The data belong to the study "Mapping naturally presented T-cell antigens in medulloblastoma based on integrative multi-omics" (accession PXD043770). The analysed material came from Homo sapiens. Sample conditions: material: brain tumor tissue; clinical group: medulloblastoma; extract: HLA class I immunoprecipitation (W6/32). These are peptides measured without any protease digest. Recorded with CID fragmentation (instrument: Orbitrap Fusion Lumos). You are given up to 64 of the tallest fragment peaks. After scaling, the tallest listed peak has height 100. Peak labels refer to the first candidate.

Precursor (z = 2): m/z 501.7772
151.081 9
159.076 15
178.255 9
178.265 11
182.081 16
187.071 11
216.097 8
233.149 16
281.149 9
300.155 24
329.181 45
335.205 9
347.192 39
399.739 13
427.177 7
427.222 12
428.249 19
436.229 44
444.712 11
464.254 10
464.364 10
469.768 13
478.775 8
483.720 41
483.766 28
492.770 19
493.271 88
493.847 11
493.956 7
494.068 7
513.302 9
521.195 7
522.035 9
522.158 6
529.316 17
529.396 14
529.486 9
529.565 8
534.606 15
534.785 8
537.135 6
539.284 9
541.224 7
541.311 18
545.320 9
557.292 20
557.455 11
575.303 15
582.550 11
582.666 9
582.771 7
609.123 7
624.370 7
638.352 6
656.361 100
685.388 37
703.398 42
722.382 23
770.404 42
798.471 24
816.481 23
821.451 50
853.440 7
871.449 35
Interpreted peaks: 233.149 [y2], 347.192 [y3], 575.303 [y5], 703.398 [y6], 816.481 [y7], 187.071 [b2], 300.155 [b3], 428.249 [b4], 557.292 [b5], 656.361 [b6], 770.404 [b7], 871.449 [b8], 436.229 [b8++], 329.181 [y3-H2O], 685.388 [y6-H2O], 798.471 [y7-H2O], 399.739 [y7-H2O++], 539.284 [b5-H2O], 638.352 [b6-H2O], 853.440 [b8-H2O], 427.222 [b8-H2O++], 159.076 [a2], 492.770 [prec-H2O++], 216.097 [int NT]
Assignment: DALKEVNTL
Match confidence: high
Modifications: none
Theoretical neutral mass: 1001.5393 Da
Matched intensity: 52%
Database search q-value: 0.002
Taxon: Homo sapiens
Neutral mass: 1001.540 Da
Order not fixed by the main ion series: D1-A2